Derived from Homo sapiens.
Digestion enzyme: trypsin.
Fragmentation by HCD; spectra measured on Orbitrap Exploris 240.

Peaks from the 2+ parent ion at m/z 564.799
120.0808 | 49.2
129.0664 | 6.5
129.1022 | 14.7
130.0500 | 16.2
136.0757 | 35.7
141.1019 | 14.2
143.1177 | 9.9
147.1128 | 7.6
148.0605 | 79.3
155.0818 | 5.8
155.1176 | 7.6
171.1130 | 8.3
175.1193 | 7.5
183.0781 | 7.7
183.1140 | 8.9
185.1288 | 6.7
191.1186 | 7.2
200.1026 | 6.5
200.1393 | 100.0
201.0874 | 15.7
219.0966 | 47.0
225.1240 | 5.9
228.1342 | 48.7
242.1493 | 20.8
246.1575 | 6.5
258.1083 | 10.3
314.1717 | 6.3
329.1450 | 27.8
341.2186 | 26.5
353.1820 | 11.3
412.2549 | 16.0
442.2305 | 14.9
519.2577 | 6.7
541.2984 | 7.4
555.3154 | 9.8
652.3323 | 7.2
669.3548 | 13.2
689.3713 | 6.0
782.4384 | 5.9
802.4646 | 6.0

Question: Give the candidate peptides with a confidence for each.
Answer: {"NILAEQLQAE": 0.99}

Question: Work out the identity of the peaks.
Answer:
130.0500	y(1)-18
148.0605	y(1)
185.1288	int LA
200.1026	int QA
200.1393	a(2)
201.0874	y(2)-18
219.0966	y(2)
228.1342	b(2)
242.1493	int QL
258.1083	int EQ
314.1717	int LAE
329.1450	y(3)-18
341.2186	b(3)
412.2549	b(4)
442.2305	y(4)-18
541.2984	b(5)
652.3323	b(6)-17
669.3548	b(6)
782.4384	b(7)

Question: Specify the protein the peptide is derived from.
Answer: Myosin-10 (MYH10, P35580), residues 890 to 899.

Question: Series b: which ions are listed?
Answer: b2, b3, b4, b5, b6 and b7.